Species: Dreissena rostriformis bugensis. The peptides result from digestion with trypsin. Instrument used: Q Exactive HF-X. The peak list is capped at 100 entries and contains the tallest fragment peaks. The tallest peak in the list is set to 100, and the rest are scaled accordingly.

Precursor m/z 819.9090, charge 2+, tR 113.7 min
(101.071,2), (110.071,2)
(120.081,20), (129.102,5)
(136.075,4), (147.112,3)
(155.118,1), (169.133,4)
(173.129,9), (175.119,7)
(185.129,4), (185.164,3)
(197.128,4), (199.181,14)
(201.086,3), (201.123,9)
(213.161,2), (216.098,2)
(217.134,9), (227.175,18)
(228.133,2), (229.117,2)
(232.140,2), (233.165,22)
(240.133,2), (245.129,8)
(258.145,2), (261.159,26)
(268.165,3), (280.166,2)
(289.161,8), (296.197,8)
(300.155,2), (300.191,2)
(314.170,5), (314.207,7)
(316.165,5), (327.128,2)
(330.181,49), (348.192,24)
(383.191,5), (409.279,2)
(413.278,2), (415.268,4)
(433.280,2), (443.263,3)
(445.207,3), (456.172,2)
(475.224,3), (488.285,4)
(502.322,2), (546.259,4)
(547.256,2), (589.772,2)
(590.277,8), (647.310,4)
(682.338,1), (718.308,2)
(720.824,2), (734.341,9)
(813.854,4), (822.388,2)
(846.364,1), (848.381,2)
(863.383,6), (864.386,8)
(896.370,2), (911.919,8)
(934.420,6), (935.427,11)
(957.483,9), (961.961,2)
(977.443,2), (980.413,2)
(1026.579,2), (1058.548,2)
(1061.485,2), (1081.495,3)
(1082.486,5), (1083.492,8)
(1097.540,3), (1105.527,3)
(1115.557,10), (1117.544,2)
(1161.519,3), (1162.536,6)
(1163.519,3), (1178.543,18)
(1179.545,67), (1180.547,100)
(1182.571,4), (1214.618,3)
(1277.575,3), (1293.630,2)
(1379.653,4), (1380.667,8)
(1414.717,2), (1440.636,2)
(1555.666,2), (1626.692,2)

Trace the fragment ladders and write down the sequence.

With a charge of 2+, the precursor at m/z 819.9090 amounts to 1637.803 Da as a neutral molecule.

y ions in order from the C-terminus, measured from water plus a proton (19.018):
y1 175.119: +156.101 = R
y2 289.161: +114.042 = N
y? 475.224: +186.063 = a gap, perhaps W, or A + D, or E + G
y? 546.259: +71.035 = A
y? 647.310: +101.051 = T
y? 734.341: +87.031 = S
y? 863.383: +129.042 = E
y? 934.420: +71.037 = A
y? 1081.495: +147.075 = F
y? 1178.543: +97.048 = P
What remains between the final y ion and the whole peptide (MH+)? 460.27 = a gap, left open

Take a proton (1.007) as the start and read the b series from the N-terminus:
b2 261.159: +260.152 = a gap, perhaps F + L/I
b3 348.192: +87.033 = S

Given the precursor mass, the b ion at 348.192 and the y ion at 1178.543 break bonds that are 113.08 apart: L/I

These singly charged ions give only part of the sequence: <gap 260.152>SLPFAESTA<gap 186.063>NR. Mass does not tell L from I, so L stands for either.

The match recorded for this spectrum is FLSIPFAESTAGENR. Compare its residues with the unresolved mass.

FL accounts for the 260.152 gap (calc. 260.152).
GE accounts for the 186.063 gap (calc. 186.064).
Its calculated mass is 1637.805 Da, and the precursor gives 1637.803.

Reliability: high, 99%
Annotated peaks:
| m/z | ion |
|---|---|
| 120.081 | Imm-F |
| 175.119 | y1 |
| 233.165 | a2 |
| 261.159 | b2 |
| 289.161 | y2 |
| 296.197 | internal LSI-H2O |
| 314.207 | internal LSI |
| 316.165 | internal PFA |
| 330.181 | b3-H2O |
| 348.192 | b3 |
| 443.263 | b4-H2O |
| 445.207 | internal PFAE |
| 475.224 | y4 |
| 546.259 | y5 |
| 589.772 | y11^2 |
| 647.310 | y6 |
| 734.341 | y7 |
| 846.364 | y8-NH3 |
| 863.383 | y8 |
| 934.420 | y9 |
| 1081.495 | y10 |
| 1161.519 | y11-NH3 |
| 1178.543 | y11 |